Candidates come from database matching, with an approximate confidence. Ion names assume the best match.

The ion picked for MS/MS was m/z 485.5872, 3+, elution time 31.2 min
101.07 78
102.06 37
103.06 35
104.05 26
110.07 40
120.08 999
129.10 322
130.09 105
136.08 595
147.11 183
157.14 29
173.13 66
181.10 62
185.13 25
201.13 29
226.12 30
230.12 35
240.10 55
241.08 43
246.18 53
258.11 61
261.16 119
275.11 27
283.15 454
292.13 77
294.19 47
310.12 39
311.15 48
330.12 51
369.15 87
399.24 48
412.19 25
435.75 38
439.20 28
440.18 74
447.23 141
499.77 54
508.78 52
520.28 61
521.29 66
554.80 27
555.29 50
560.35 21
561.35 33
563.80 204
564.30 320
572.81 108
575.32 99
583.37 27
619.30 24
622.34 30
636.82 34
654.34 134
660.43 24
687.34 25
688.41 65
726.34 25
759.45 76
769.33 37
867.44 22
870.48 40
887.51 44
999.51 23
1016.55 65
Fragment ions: [(147.11, "y1"), (261.16, "y2"), (447.23, "y4"), (575.32, "y5"), (688.41, "y6"), (759.45, "y7"), (887.51, "y8"), (1016.55, "y9"), (508.78, "y9²⁺"), (572.81, "y10²⁺"), (654.34, "y11²⁺"), (311.15, "b2"), (439.20, "b3"), (129.10, "y1-H2O"), (130.09, "y1-NH3"), (870.48, "y8-NH3"), (435.75, "y8-NH3²⁺"), (499.77, "y9-H2O²⁺"), (563.80, "y10-H2O²⁺"), (564.30, "y10-NH3²⁺"), (283.15, "a2"), (157.14, "internal AL-CO"), (185.13, "internal AL"), (230.12, "internal QE-CO"), (240.10, "internal QE-H2O"), (258.11, "internal QE"), (292.13, "internal YQ"), (101.07, "imm(Q)"), (102.06, "imm(E)"), (120.08, "imm(F)"), (136.08, "imm(Y)")]
Peptide matches:
  FYQEQALKGENK [confident, 99%]
Modified residues: none; Molecular formula: C65H99N17O21; Precursor mass error: +13.5 ppm; Share of listed intensity explained: 78%; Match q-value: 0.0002; Protein: Glycosyltransferase family 4 protein (RAK27_07430, A0AAW9JV64); Taxon: Carnobacterium maltaromaticum; Observed mass: 1453.740 Da; Residues the ladder does not order: G9-E10

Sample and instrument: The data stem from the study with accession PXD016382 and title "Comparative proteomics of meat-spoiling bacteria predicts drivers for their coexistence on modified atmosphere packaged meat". Recorded for this sample: material: bacterial cells; medium: meat simulation medium; time: exponential growth phase. The protease here was trypsin. Setup: Q Exactive HF-X, HCD.